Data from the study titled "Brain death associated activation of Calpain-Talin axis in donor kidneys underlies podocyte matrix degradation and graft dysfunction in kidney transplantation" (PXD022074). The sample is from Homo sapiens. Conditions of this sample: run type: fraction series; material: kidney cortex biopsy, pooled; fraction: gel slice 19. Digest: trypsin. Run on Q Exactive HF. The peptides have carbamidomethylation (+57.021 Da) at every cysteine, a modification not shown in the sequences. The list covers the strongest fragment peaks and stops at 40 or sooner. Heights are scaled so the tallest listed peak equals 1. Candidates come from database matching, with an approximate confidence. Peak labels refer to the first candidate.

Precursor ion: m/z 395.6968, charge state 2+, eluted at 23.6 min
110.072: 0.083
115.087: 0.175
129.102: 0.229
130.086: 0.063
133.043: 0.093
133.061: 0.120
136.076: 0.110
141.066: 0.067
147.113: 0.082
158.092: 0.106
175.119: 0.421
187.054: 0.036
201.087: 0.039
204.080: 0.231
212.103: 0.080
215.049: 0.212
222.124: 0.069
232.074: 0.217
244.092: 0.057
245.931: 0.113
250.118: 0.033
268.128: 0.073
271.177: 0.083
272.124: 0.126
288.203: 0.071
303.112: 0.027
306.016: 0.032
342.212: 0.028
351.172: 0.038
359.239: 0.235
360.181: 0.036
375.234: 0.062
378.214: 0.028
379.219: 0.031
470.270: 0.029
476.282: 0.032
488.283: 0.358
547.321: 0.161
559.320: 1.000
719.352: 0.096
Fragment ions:
133.043,imm. C(cam)
158.092,y1-NH3
175.119,y1
201.087,int. AE
204.080,a2
232.074,b2
271.177,y2-NH3
272.124,int. AEA
288.203,y2
303.112,b3
342.212,y3-NH3
351.172,y6-H2O++
359.239,y3
360.181,y6++
470.270,y4-H2O
488.283,y4
559.320,y5
719.352,y6
Best hit: ACAEALR
Match confidence: 99%
Not ruled out: -
PTMs: only the fixed ones | Calculated mass: 789.3803 Da | Bond coverage: 6 of 6 | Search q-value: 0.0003 | Source protein: Protein ZNRD2 (ZNRD2, O60232) | Location: 186-192 | Taxon: Homo sapiens | Order taken from the database: none